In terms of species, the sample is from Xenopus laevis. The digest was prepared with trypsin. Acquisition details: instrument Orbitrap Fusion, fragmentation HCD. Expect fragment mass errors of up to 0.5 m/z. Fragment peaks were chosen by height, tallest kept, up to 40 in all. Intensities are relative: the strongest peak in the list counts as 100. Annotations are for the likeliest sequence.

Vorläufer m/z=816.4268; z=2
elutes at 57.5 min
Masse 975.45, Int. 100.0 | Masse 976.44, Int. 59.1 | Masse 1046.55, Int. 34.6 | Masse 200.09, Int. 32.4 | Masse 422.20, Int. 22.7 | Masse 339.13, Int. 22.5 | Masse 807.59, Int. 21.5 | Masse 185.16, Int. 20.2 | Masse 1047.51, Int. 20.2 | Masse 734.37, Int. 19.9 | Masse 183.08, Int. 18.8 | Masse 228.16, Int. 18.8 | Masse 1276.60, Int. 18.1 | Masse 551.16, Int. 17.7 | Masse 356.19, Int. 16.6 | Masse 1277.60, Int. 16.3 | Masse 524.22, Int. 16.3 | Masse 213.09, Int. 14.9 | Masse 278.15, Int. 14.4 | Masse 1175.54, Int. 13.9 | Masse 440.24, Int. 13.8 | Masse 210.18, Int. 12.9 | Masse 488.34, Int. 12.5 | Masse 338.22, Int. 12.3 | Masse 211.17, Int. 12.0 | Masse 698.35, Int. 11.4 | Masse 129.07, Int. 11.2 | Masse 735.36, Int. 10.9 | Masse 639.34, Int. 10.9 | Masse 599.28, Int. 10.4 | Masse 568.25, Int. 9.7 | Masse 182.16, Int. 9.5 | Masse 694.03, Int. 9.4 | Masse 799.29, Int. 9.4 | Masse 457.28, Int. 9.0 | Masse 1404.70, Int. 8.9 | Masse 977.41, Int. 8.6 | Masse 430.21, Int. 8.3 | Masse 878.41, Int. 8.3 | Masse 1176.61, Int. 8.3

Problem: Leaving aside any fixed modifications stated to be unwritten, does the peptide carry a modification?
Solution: None to report.

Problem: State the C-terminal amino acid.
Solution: K (lysine).

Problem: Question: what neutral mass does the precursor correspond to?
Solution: Applying (m/z − 1.00728) × 2 yields 1630.839 Da.

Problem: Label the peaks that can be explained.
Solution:
129.07: y1-H2O
200.09: a2
210.18: b2-H2O
228.16: b2
278.15: y2
338.22: b3-H2O
339.13: b3-NH3
356.19: b3
440.24: b4-NH3 or y8(2+)
457.28: b4
488.34: y9(2+)
524.22: y4
568.25: b5-H2O
639.34: b6-H2O
694.03: y13-H2O(2+)
734.37: y6
735.36: y6 isotope
807.59: prec-H2O(2+)
878.41: y8
975.45: y9
976.44: y9 isotope
1046.55: y10
1047.51: y10 isotope
1175.54: y11
1176.61: y11 isotope
1276.60: y12
1277.60: y12 isotope
1404.70: y13

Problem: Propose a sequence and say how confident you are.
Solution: QVQTEAPGSPIFVMK (very strong)

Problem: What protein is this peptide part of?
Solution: acetyl-CoA carboxylase (LOC108715603, A0A1L8HZX3), residues 439 to 453.

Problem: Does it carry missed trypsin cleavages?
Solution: None.

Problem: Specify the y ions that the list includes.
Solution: y2, y4, y6, y8, y9, y10, y11, y12 and y13.